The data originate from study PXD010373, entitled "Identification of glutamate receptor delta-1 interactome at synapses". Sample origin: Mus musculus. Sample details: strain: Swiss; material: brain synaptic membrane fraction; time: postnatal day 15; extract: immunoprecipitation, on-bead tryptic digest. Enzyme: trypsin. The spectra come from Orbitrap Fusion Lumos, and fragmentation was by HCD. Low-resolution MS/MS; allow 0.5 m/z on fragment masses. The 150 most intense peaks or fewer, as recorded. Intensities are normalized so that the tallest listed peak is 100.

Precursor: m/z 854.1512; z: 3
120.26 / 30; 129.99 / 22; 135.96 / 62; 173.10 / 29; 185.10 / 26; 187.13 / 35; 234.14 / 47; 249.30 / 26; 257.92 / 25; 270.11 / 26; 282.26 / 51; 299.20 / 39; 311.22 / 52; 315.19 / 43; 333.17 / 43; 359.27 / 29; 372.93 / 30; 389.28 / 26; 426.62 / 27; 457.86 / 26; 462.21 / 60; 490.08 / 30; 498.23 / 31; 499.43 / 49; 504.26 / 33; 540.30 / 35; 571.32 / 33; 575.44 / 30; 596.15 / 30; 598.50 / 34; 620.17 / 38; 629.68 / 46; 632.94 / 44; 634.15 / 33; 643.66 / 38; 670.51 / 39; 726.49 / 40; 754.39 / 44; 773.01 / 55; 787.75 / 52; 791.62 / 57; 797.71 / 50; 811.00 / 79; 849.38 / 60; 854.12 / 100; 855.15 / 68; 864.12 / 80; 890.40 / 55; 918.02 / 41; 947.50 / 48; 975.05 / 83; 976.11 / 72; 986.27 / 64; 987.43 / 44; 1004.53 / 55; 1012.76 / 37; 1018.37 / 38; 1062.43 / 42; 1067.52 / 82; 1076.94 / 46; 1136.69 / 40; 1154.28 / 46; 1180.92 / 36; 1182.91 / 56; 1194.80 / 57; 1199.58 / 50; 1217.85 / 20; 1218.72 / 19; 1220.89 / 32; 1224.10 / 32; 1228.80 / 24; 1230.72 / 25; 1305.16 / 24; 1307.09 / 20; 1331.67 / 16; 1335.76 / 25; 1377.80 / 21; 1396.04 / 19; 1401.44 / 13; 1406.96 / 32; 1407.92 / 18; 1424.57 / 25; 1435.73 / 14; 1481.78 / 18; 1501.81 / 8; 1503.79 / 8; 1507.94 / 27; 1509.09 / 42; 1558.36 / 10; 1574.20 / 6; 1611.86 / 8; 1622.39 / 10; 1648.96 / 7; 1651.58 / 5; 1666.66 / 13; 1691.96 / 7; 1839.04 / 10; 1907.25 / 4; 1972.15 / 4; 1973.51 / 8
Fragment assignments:
ion	m/z
y1-NH3	129.99
b3	299.20
b5	499.43
y13²⁺	754.39
y22³⁺	797.71
y14²⁺	811.00
b17²⁺	849.38
y16²⁺	890.40
y18²⁺	975.05
y20²⁺	1067.52
y10	1220.89
y23²⁺	1224.10
y11-H2O	1331.67
y12	1406.96
y12 13C	1407.92
y13	1507.94
y15	1691.96
Peptide call: LGQEAIGLSALTGENLEQLLLHLK (99%)
Molecular formula: C114H194N30O36
Calculated mass: 2559.4272 Da
Share of listed intensity explained: 20%
Bonds covered: 13 of 23
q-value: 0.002
Source protein: Mitochondrial ribosome-associated GTPase 2 (Mtg2, A2AFK4)
Protein's organism: Mus musculus
Order taken from the database: G7-L8, G13-E14, N15-E17, Q18-K24